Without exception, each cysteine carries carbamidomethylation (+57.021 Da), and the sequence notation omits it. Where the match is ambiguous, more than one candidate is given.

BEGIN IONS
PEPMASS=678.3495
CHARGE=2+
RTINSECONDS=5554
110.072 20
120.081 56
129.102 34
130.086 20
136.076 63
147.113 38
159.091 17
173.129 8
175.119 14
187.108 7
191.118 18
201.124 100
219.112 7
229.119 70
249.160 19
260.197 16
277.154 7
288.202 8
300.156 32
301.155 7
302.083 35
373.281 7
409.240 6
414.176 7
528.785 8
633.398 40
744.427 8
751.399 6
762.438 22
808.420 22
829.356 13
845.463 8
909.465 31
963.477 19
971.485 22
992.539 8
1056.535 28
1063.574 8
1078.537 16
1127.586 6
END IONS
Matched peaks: imm. F (120.081), y_1-H2O+ (129.102), y_1-NH3+ (130.086), imm. Y (136.076), y_1+ (147.113), AF-CO internal (191.118), a_2+ (201.124), AF internal (219.112), b_2+ (229.119), YL-CO internal (249.160), y_2+ (260.197), YL internal (277.154), b_3+ (300.156), y_3+ (373.281), y_5+ (633.398), y_6-H2O+ (744.427), y_6+ (762.438), y_7+ (909.465), y_8-CH4SO+ (992.539), y_8+ (1056.535), y_9+ (1127.586)
Proposed peptide: DLAFM[Oxidation]EPYLLK [0.99]
Modifications: oxidation on M5 | Chemical formula: C64H98N12O18S | Precursor mass error: +0.1 ppm | Matched intensity: 72% | Bond coverage: 8 of 10 | Precursor neutral mass: 1354.684 Da | Order not fixed by the main ion series: D1-L2, P7-Y8

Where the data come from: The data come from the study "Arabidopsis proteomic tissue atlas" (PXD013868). The origin of the sample is Arabidopsis thaliana. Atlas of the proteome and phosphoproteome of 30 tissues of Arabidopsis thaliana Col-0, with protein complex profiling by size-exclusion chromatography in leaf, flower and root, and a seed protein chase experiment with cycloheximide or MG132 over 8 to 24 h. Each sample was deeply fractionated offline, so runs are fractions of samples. Sample details: strain: Columbia-0; genotype: wild type. The protease used was trypsin. Tandem mass spectra were obtained on Q Exactive HF by means of HCD fragmentation.